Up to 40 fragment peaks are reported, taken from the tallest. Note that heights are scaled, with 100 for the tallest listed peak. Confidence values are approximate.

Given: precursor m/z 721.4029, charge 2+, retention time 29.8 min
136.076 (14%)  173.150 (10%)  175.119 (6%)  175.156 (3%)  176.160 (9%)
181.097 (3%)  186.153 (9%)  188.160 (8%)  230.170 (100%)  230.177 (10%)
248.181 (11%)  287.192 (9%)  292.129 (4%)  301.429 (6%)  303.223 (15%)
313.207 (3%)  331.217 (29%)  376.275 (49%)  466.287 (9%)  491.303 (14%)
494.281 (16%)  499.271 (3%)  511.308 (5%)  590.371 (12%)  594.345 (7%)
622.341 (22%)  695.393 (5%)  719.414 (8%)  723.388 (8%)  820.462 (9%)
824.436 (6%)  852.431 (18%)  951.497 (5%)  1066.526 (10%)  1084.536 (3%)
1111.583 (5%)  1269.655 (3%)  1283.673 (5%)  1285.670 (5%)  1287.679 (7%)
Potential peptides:
- [TMT6plex]-TYQTEVDK[TMT6plex]: 99%
Elemental formula: C58[13C]8H106N12[15N]2O21; Monoisotopic mass: 1440.7866 Da; Matched intensity: 75%; Cleavages seen: 7 of 7; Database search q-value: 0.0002; Residues whose order the peaks leave open: none
Explained peaks:
  376.275 y1 +K[TMT6plex]
  491.303 y2 +D
  590.371 y3 +V
  719.414 y4 +E
  820.462 y5 +T
  1111.583 y7 +YQ
  331.217 b1 +[TMT6plex]-T
  494.281 b2 +Y
  622.341 b3 +Q
  723.388 b4 +T
  852.431 b5 +E
  951.497 b6 +V
  1066.526 b7 +D
  303.223 a1
  466.287 a2
  594.345 a3
  695.393 a4
  824.436 a5
  292.129 YQ internal
  136.076 immonium Y
  230.170 whole tag

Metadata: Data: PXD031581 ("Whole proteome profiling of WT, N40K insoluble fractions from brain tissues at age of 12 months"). The sample under study is from Mus musculus. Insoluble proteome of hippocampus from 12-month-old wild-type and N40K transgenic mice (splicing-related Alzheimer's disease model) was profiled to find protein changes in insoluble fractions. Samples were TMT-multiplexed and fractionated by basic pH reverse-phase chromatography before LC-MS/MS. The sample: run type: fraction series; material: hippocampus; time: 12 months of age; extract: RIPA-insoluble fraction (8 M urea, 2% SDS); tmt mix: wild type and N40K transgenic; fraction: 33. The proteins were cleaved with trypsin. Fragment spectra were generated by HCD and measured on Q Exactive HF.